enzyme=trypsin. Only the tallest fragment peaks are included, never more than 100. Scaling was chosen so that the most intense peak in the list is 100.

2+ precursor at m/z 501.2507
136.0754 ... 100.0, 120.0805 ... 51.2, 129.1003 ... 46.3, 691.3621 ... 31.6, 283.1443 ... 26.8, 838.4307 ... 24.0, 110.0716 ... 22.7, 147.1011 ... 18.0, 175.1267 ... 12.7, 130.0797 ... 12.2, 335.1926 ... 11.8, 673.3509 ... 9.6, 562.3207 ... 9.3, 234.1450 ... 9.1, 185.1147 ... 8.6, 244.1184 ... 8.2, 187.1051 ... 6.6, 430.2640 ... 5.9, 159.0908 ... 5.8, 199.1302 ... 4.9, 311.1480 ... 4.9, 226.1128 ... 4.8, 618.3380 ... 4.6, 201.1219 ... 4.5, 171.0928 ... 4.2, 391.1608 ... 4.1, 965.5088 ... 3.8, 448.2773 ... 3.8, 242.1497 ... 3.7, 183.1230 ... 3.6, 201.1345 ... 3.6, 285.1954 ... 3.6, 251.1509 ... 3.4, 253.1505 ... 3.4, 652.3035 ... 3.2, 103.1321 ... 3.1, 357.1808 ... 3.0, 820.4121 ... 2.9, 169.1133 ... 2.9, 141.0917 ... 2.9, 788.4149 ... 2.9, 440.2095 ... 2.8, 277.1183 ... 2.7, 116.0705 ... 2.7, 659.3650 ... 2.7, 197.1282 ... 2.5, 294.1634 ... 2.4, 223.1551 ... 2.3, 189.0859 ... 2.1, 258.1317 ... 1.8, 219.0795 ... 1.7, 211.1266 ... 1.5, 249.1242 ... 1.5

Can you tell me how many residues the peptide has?
Number of residues: 8.

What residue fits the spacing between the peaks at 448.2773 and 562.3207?
gap=114.0434; residue=asparagine (N); residue mass=114.0429

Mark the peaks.
- y2, 234.1450
- y3, 335.1926
- y4, 448.2773
- y5, 562.3207
- y6, 691.3621
- y7, 838.4307
- y4-18, 430.2640
- y6-18, 673.3509
- a2, 283.1443
- internal TS, 189.0859
- internal FE-28, 249.1242
- internal FE, 277.1183
- internal FEN, 391.1608
- F immonium, 120.0805
- Y immonium, 136.0754

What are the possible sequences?
1. YFENLTSK - 0.99

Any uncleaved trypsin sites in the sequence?
No site was missed.

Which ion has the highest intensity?
The peak at m/z 136.0754 is Y immonium: the immonium ion of tyrosine.

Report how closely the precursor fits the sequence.
m/z calculated: 501.2506. Resulting error: +0.3 ppm.